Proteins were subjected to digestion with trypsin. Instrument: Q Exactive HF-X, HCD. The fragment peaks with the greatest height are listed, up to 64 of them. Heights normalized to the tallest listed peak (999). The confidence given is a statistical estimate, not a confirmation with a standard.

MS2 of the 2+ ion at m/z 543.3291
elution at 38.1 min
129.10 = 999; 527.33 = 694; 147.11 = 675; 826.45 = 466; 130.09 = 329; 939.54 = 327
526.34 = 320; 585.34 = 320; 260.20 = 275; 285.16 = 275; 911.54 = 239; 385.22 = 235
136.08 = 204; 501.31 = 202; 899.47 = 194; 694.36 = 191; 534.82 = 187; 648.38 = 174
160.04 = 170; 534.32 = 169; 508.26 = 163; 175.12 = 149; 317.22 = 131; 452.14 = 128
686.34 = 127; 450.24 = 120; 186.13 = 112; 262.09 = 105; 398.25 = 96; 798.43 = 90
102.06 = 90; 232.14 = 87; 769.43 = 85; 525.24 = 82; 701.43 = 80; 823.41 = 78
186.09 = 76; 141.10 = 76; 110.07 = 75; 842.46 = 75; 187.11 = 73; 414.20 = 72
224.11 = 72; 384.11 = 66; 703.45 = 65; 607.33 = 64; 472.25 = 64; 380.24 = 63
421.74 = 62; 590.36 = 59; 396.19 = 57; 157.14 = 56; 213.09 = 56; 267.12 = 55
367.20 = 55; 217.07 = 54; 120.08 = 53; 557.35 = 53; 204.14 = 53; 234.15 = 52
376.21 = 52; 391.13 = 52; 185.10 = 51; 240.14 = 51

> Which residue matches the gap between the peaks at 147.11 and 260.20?
The gap is 113.09, which matches leucine or isoleucine (L/I), residue mass 113.08.

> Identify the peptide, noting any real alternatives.
RIDSLPSGLK
Posterior probability: 0.99

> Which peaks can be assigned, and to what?
147.11 [y1], 260.20 [y2], 317.22 [y3], 501.31 [y5], 701.43 [y7], 385.22 [b3], 472.25 [b4], 585.34 [b5], 769.43 [b7], 826.45 [b8], 939.54 [b9], 129.10 [y1-H2O], 130.09 [y1-NH3], 376.21 [b7-H2O(2+)], 557.35 [a5], 911.54 [a9], 534.32 [precursor-H2O(2+)], 534.82 [precursor-NH3(2+)]
Probably co-isolated: M[+15.9949]NESVFEGR/2 at m/z 542.75, with 175.12 [y1], 232.14 [y2], 262.09 [b2], 391.13 [b3], 508.26 [y4], 607.33 [y5], 694.36 [y6], 823.41 [y7]